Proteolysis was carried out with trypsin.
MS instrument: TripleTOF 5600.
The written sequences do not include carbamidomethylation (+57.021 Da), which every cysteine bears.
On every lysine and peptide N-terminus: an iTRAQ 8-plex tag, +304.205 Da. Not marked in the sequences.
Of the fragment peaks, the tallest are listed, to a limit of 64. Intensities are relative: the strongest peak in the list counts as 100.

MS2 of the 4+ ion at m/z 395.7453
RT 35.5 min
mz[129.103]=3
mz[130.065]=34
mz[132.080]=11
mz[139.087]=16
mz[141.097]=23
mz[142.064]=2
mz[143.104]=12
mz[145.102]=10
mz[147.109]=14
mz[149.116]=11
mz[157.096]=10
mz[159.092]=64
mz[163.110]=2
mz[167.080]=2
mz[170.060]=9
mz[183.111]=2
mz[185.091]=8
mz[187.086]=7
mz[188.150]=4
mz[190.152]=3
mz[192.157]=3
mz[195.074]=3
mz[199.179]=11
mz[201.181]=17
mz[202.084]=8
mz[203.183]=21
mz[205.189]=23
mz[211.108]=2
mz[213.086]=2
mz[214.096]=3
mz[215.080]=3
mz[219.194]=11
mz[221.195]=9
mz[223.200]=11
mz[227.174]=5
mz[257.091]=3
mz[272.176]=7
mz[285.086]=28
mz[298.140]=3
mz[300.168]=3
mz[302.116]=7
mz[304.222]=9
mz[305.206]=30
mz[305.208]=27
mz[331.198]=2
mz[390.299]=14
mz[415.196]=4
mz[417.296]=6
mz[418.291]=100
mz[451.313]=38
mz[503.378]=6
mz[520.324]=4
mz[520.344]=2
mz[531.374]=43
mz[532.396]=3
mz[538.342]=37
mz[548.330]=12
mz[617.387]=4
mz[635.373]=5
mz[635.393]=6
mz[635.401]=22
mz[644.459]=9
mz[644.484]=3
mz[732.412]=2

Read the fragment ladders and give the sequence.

The uncharged mass of the precursor at m/z 395.7453 (4+) is 1578.952 Da.

y series | from C-terminus | start H2O + H+ (19.018):
y1 451.313: +432.295 = K(+304.21)
y2 538.342: +87.029 = S
y3 635.401: +97.059 = P
Gap between the last y ion and the whole peptide (MH+): 944.56 = an unassigned stretch

b ladder (N-terminus first), start = proton (1.007):
b1 418.291: +417.284 = L/I with the terminal +304.21
b2 531.374: +113.083 = L/I
b3 644.459: +113.085 = L/I

The complement of y 635.401 lies 301.11 from b 644.459: tentatively D + W, order unknown

The steps fix LLL(301.11 Da)PSK, where a mass stands for residues that they leave open. Read L as L or I.

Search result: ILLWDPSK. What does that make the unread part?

The gap of 301.11 is WD, calculated 301.106.
The whole peptide comes to 1578.959 Da, against 1578.952 measured.

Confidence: 99%
Labelled peaks:
* 451.313 = y1
* 538.342 = y2
* 635.401 = y3
* 418.291 = b1
* 531.374 = b2
* 644.459 = b3
* 617.387 = y3-H2O
* 732.412 = y4-H2O
* 390.299 = a1
* 503.378 = a2
* 157.096 = PS-CO internal
* 167.080 = PS-H2O internal
* 185.091 = PS internal
* 199.179 = LL-CO internal
* 213.086 = DP internal
* 227.174 = LL internal
* 300.168 = LW internal
* 415.196 = LWD internal
* 159.092 = immonium W
* 305.208 = tag ion